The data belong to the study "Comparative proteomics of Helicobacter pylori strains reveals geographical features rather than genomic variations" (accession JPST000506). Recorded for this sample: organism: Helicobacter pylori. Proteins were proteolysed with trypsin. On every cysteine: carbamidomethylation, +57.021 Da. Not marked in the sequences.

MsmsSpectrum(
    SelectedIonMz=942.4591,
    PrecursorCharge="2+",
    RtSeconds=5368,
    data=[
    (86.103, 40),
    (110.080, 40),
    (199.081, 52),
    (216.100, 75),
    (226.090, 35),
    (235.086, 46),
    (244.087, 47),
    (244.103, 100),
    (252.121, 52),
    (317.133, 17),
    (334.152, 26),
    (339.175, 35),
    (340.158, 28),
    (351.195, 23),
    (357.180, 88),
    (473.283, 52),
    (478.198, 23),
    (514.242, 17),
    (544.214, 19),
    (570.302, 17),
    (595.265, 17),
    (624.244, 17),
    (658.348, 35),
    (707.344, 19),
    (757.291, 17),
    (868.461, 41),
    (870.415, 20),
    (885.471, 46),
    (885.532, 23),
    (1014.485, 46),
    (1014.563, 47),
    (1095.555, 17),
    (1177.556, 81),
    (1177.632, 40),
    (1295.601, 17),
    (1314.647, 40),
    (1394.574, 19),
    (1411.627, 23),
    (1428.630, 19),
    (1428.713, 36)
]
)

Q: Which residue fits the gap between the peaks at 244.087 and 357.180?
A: Observed difference: 113.093. Matching residue: leucine or isoleucine (L/I). Residue mass: 113.084.

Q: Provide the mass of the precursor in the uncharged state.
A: Neutral mass = 2 × (m/z − 1.00728) = 1882.904 Da.

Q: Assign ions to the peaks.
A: 473.28 (y4) | 658.35 (y6) | 885.47 (y8) | 1014.56 (y9) | 1177.63 (y10) | 1314.65 (y11) | 1428.71 (y12) | 244.09 (b2) | 357.18 (b3) | 570.30 (b5) | 707.34 (b6) | 870.42 (b7) | 1411.63 (b12) | 868.46 (y8-17) | 226.09 (b2-18) | 339.18 (b3-18) | 340.16 (b3-17) | 216.10 (a2) | 514.24 (internal-VNHY) | 544.21 (internal-NHYE)

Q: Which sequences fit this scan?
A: NEIVNHYENLANALNR
Certainty: 99%

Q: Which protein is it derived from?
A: COG3400 family protein (HG562_01675, A0AAE7P841, Helicobacter pylori), residues 398 to 413; the same sequence is also encoded elsewhere (other genes: 2).

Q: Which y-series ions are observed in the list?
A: y4, y6, y8, y9, y10, y11 and y12.